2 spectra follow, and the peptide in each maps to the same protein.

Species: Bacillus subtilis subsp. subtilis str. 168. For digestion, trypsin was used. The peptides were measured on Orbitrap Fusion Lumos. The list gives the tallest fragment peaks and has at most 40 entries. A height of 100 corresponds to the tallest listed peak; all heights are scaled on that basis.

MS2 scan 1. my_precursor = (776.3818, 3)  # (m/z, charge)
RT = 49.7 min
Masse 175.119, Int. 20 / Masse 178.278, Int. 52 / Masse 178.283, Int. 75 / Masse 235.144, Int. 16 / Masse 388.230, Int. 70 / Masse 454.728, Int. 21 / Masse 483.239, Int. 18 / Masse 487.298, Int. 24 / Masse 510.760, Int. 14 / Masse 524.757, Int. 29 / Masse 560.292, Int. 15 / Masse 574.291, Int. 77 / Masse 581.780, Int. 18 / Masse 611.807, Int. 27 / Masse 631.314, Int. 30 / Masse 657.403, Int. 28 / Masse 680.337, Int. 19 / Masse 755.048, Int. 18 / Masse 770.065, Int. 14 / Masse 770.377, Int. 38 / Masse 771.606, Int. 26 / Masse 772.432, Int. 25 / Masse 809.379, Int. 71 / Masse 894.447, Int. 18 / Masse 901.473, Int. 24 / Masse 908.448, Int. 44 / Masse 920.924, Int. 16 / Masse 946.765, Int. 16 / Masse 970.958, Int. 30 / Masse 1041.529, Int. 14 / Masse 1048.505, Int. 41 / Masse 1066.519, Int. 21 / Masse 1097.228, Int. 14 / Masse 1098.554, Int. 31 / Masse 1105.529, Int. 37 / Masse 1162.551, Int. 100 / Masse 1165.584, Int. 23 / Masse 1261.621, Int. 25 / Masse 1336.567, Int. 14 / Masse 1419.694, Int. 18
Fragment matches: 175.119 (y1); 388.230 (y4); 487.298 (y5); 657.403 (y7); 772.432 (y8); 901.473 (y9); 1048.505 (y10); 524.757 (y10²⁺); 1105.529 (y11); 1162.551 (y12); 581.780 (y12²⁺); 1261.621 (y13); 631.314 (y13²⁺); 1419.694 (y15); 680.337 (b7); 809.379 (b8); 908.448 (b9); 454.728 (b9²⁺); 483.239 (b10²⁺); 1066.519 (b11); 1165.584 (b12); 611.807 (b13²⁺); 920.924 (b19²⁺); 1041.529 (y11-CH4SO); 1098.554 (y12-CH4SO); 574.291 (b12-H2O²⁺); 755.048 (precursor-CH4SO³⁺); 770.377 (precursor-H2O³⁺)
Peptide candidates:
1. HGVSVEAEVGTVGGM[+15.9949]EDGLVGGVR (confidence 99%)

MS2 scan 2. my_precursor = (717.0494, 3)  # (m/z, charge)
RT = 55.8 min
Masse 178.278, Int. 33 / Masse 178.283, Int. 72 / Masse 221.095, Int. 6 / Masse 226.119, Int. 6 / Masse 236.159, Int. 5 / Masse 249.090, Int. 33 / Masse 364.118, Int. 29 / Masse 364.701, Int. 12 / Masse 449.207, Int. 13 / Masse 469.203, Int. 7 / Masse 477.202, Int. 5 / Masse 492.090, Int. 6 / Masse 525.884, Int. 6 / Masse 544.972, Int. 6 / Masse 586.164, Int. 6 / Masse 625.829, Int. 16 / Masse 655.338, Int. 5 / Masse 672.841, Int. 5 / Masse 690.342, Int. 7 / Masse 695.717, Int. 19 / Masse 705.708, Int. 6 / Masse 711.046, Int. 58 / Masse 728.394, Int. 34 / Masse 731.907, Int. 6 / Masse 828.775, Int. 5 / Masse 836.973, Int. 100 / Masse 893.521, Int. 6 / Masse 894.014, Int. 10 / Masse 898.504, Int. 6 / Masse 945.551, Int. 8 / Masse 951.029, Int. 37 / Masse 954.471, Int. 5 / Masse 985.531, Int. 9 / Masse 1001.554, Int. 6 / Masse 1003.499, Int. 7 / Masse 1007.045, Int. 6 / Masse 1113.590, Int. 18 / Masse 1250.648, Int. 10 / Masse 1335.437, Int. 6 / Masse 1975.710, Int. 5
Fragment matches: 728.394 (y6); 364.701 (y6²⁺); 898.504 (y8); 985.531 (y9); 1113.590 (y11); 1250.648 (y12); 625.829 (y12²⁺); 731.907 (y14²⁺); 836.973 (y16²⁺); 893.521 (y17²⁺); 951.029 (y18²⁺); 1001.554 (y19²⁺); 249.090 (b2); 364.118 (b3); 477.202 (b4); 221.095 (a2); 449.207 (a4); 695.717 (precursor-CH4SO³⁺); 711.046 (precursor-H2O³⁺); 226.119 (internal PQ); 469.203 (internal PQDQ); 894.014 (y17²⁺+i)
Peptide candidates:
1. M[+15.9949]TDIPLVLHGASGIPQDQIK (confidence 99%)

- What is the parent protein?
  6-phospho-5-dehydro-2-deoxy-D-gluconate aldolase (iolJ, P42420).

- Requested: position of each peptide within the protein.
  HGVSVEAEVGTVGGMEDGLVGGVR (130-153), MTDIPLVLHGASGIPQDQIK (200-219).

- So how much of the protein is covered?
  15% of the sequence (44 out of 290 residues).